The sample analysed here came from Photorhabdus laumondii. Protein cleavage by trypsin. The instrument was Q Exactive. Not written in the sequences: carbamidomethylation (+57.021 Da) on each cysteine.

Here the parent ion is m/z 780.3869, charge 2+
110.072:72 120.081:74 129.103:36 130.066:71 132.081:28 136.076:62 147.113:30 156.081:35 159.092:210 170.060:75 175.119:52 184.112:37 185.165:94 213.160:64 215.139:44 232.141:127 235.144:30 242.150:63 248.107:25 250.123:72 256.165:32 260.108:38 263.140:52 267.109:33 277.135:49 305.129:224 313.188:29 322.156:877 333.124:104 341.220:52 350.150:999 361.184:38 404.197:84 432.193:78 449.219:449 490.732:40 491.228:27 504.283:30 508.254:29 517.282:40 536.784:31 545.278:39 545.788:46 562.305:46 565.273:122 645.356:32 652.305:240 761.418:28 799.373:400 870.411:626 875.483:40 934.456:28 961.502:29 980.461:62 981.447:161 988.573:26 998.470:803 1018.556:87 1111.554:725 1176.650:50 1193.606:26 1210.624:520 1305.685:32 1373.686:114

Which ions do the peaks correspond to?
175.119 [y1 +R] | 232.141 [y2 +G] | 361.184 [y3 +E] | 508.254 [y4 +F] | 565.273 [y5 +G] | 652.305 [y6 +S] | 799.373 [y7 +F] | 870.411 [y8 +A] | 998.470 [y9 +Q] | 1111.554 [y10 +I] | 1210.624 [y11 +V] | 1373.686 [y12 +Y] | 350.150 [b2 +WY] | 449.219 [b3 +V] | 562.305 [b4 +I] | 491.228 [y4-NH3] | 980.461 [y9-H2O] | 981.447 [y9-NH3] | 490.732 [y9-H2O^2] | 1193.606 [y11-NH3] | 322.156 [a2] | 185.165 [int VI-CO] | 213.160 [int VI] | 235.144 [int YV-CO] | 242.150 [int IQ] | 263.140 [int YV] | 313.188 [int IQA] | 341.220 [int VIQ] | 504.283 [int YVIQ] | 120.081 [imm. F] | 136.076 [imm. Y] | 159.092 [imm. W]

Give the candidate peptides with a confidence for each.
{"WYVIQAFSGFEGR": "high, 99%"}

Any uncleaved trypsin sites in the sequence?
None.

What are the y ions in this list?
y1, y2, y3, y4, y5, y6, y7, y8, y9, y10, y11 and y12.

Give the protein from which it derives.
Transcription termination/antitermination protein NusG (nusG, A0A6L9JQS2), residues 9 to 21.